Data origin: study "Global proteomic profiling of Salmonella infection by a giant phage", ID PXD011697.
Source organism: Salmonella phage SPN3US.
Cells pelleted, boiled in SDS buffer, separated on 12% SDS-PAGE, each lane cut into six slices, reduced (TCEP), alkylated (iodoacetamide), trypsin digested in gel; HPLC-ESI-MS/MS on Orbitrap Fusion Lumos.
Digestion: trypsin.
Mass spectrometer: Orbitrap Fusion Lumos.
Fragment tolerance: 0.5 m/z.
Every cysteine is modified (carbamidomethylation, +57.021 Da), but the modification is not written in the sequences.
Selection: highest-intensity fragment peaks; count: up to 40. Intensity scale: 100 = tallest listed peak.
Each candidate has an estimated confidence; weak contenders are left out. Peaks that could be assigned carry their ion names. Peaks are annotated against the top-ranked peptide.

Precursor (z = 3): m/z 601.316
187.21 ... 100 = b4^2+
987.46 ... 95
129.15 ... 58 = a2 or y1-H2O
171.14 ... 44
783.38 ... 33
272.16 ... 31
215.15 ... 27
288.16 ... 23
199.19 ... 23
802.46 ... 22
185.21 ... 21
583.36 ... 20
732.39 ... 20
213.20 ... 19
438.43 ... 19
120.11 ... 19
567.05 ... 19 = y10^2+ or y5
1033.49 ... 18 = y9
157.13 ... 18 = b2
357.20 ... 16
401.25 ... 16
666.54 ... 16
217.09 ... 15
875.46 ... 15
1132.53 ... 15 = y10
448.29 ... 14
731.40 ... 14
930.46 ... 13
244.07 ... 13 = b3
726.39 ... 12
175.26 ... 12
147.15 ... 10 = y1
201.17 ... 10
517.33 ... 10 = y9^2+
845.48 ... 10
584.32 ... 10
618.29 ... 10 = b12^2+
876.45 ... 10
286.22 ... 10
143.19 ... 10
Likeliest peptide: GVSEALIVAEEHSAYVK
P(correct): 90%
Elemental formula: C80H128N20O27
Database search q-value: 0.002
Neutral mass: 1800.926 Da
Order not shown by the fragments: G1-V2, A5-I7, A9-H12, S13-V16